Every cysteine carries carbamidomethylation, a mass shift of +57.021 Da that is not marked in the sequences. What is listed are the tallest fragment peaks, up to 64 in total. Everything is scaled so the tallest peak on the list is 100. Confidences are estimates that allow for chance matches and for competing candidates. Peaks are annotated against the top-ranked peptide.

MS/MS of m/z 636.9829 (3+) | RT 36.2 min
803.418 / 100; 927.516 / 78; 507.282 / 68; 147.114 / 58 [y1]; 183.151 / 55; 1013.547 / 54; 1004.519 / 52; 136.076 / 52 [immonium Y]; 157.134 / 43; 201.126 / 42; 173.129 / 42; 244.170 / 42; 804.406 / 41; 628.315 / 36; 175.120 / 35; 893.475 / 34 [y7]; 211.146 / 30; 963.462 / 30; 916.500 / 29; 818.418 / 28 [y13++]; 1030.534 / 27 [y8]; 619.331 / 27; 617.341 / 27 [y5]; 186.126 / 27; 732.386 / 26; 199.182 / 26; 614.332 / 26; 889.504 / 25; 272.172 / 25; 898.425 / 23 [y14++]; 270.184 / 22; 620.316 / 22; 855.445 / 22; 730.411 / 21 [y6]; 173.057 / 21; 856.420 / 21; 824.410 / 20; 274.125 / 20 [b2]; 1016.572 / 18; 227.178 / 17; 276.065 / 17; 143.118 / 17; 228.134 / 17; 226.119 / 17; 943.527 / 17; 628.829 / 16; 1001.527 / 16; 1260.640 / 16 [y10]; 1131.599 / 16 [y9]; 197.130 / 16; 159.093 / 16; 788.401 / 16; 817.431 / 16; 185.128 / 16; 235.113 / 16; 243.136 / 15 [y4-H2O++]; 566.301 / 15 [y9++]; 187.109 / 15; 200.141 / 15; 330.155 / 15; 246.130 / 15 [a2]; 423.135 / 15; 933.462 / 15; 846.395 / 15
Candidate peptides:
  LCDFIETHYLNEQVK - 0.99
Modified residues: only the fixed ones | Elemental formula: C85H129N21O27S | Mass error: +9.5 ppm | Share of listed intensity explained: 21% | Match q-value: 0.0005 | Source protein: Ferritin heavy chain (FTH1, P02794) | Protein positions: 130-144 | Taxon: Homo sapiens | Peptide ends: one end was not made by the enzyme | Residues whose order the peaks leave open: D3-I5, N11-V14

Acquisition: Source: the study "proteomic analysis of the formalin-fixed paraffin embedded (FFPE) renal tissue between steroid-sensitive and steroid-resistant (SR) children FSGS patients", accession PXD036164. Origin (species): Homo sapiens. Conditions of this sample: material: kidney biopsy, formalin-fixed paraffin-embedded; clinical group: focal segmental glomerulosclerosis (children). Proteins were cut into peptides with trypsin. The peptide ions were fragmented by HCD; the mass spectrometer was Q Exactive HF.